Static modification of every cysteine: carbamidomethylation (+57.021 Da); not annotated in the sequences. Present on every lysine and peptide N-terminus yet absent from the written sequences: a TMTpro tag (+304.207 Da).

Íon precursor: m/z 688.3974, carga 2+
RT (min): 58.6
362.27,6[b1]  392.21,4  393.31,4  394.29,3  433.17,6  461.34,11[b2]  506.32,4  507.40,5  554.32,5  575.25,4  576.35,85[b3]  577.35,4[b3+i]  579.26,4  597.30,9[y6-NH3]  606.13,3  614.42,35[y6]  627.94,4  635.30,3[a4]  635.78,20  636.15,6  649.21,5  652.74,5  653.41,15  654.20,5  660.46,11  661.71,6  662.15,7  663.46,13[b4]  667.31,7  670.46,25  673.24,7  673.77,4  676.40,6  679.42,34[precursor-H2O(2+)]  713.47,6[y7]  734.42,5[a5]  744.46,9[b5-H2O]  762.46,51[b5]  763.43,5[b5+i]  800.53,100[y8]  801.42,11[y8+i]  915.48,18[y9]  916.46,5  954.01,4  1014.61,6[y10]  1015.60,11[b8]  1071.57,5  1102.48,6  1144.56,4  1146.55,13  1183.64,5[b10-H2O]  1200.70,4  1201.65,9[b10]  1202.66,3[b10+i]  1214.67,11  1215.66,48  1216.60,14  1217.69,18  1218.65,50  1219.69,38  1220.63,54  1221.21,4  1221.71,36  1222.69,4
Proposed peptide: GVDSVPGVSVR
Estimated confidence: 0.99
Mods: only the fixed ones
Elemental formula: C53[13C]7H103N15[15N]2O19
Calculated monoisotopic mass: 1374.7792 Da
Error: +0.8 ppm
Share of listed intensity explained: 47%
Bonds covered: 7 of 10
Source protein: NTP pyrophosphohydrolase (KY5_6195c, A0A291QID4)
Location: 62-72
Order not fixed by the main ion series: P6-V8, S9-V10

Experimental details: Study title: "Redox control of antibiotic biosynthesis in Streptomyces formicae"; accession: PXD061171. Sample: Streptomyces formicae. The peptides result from digestion with trypsin. These are CID spectra acquired on Orbitrap Eclipse. Fragment masses are of low resolution, good to about 0.5 m/z.